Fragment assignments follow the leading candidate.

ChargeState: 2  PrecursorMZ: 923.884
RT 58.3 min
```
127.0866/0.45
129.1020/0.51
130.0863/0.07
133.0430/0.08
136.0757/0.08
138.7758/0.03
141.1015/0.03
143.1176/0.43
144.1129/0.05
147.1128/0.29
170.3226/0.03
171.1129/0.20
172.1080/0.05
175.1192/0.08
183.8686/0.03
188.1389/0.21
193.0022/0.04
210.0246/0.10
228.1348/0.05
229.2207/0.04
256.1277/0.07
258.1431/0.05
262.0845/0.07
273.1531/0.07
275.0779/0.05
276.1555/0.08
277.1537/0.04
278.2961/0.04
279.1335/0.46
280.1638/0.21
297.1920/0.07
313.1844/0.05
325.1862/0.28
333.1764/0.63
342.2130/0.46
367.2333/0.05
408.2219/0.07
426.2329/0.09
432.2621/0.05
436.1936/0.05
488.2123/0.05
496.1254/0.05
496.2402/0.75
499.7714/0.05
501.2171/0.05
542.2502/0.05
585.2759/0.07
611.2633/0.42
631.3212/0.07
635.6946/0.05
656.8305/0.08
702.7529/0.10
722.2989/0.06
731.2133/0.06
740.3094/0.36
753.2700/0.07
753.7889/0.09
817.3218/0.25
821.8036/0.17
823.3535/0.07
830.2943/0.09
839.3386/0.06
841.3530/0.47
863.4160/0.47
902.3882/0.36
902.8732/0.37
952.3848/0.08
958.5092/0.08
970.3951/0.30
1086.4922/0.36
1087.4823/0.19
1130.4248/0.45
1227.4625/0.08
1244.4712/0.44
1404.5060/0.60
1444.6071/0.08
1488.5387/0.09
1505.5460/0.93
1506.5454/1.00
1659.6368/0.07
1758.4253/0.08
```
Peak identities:
  129.1020 y(1)-H2O
  130.0863 y(1)-NH3
  133.0430 immonium C(cam)
  136.0757 immonium Y
  147.1128 y(1)
  258.1431 y(2)-H2O
  262.0845 internal TC[+57.0215]
  275.0779 internal C[+57.0215]N
  276.1555 y(2)
  325.1862 b(3)-NH3
  333.1764 y(3)
  342.2130 b(3)
  426.2329 b(4)-NH3
  496.2402 y(4)
  585.2759 b(5)-H2O
  611.2633 y(5)
  702.7529 y(11)++
  722.2989 y(6)-H2O
  740.3094 y(6)
  753.2700 y(12)++
  817.3218 y(13)++
  823.3535 y(7)-H2O
  841.3530 y(7)
  952.3848 y(8)-H2O
  970.3951 y(8)
  1130.4248 y(9)
  1244.4712 y(10)
  1404.5060 y(11)
  1488.5387 y(12)-NH3
  1505.5460 y(12)
  1506.5454 y(12) isotope
Plausible peptides: {"[+43.0058]-GIKTC[+57.0215]NC[+57.0215]ETEDYGEK": "98%"}
PTMs: carbamylation on the N-terminus, carbamidomethylation on C5 and carbamidomethylation on C7 | Elemental formula: C73H115N21O31S2 | Theoretical neutral mass: 1845.7509 Da | From protein: Heterogeneous nuclear ribonucleoprotein U (HNRNPU, Q00839) | Protein's organism: Homo sapiens

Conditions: The sample derives from Homo sapiens. Sample details: strain: LoVo. enzyme=trypsin. MS2 fragmentation method: HCD.